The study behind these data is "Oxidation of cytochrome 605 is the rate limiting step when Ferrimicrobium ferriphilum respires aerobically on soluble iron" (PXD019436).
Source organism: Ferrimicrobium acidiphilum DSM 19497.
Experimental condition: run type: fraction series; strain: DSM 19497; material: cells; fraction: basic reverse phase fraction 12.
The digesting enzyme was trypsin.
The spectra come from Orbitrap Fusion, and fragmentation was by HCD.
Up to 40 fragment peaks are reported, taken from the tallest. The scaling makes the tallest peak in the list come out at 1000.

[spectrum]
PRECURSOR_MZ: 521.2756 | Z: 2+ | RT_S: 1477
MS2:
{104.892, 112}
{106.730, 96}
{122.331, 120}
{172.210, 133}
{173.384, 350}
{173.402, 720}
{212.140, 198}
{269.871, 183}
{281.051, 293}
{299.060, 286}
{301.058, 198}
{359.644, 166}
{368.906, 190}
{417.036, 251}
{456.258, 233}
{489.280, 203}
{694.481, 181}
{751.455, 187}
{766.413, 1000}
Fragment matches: 766.413 y6+; 212.140 b2-CH4SO+; 456.258 b4-CH4SO+; 489.280 p-CH4SO++
Candidate: M[Oxidation]KPFIFDK - 60%
Measured neutral mass: 1040.537 Da